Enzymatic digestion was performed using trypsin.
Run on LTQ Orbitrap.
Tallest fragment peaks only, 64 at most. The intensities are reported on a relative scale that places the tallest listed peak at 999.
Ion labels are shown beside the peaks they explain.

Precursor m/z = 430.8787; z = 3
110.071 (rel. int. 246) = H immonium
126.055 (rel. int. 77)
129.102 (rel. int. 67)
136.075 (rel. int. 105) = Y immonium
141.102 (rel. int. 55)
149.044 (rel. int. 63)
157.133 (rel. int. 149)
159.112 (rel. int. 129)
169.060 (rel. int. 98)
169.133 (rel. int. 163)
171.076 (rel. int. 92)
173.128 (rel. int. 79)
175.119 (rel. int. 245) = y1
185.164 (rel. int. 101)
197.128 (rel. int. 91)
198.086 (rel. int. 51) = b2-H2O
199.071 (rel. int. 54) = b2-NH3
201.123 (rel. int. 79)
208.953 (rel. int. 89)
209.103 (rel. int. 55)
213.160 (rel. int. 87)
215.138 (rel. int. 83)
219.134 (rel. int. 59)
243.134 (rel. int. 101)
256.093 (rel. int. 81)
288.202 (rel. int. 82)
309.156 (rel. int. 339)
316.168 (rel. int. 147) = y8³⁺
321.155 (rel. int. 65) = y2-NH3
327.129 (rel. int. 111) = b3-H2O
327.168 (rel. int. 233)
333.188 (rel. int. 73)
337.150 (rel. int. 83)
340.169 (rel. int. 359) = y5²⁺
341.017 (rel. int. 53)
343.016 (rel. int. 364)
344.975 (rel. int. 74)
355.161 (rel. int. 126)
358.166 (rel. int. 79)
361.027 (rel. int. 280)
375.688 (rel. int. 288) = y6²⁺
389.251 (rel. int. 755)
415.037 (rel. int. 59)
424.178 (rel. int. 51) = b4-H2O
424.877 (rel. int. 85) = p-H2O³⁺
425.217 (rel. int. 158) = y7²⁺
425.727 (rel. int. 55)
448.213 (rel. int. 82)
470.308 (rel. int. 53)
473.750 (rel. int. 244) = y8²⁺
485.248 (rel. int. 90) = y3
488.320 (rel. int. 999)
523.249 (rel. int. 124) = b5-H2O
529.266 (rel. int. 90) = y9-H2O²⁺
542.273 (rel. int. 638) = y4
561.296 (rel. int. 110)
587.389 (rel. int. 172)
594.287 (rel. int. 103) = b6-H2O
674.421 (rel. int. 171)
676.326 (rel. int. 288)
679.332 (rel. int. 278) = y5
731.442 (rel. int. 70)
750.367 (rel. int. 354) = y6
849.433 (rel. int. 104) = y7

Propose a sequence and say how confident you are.
QSEPVAHGFYR
Confidence in the match: 99%
Likely interfering peptide: EGSVVTLR (2+), giving y2 288.202, y3 389.251, y4 488.320, y5 587.389, y6 674.421, y7 731.442